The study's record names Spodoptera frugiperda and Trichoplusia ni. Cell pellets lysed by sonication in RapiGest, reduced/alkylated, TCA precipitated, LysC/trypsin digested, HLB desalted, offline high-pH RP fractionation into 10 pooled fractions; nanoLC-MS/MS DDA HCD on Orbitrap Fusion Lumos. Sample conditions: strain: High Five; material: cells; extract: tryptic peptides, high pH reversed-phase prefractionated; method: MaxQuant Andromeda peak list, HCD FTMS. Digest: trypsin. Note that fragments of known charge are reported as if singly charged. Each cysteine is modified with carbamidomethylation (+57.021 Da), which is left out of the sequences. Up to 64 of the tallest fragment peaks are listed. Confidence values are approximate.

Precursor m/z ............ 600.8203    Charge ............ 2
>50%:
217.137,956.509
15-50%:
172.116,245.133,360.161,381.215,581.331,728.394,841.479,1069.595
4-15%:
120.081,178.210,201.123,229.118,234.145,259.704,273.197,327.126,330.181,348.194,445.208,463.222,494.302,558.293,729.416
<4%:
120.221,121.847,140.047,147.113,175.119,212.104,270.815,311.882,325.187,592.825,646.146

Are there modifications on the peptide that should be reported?
None.

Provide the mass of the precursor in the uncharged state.
1199.626 Da; that is (m/z − 1.00728) times 2.

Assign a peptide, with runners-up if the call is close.
MLDLFSIFSK - 0.99

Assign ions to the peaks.
120.081 imm. F, 147.113 y1, 201.123 int. SI, 217.137 a2, 229.118 int. LD, 234.145 y2, 245.133 b2, 330.181 int. LFS-H2O, 348.194 int. LFS, 360.161 b3, 381.215 y3, 463.222 int. DLFS, 494.302 y4, 581.331 y5, 728.394 y6, 841.479 y7, 956.509 y8, 1069.595 y9

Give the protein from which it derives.
SFRICE_011777 (SFRICE_011777, A0A2H1VZ60, Spodoptera frugiperda), residues 1 to 10; number of other genes with the same peptide: 2.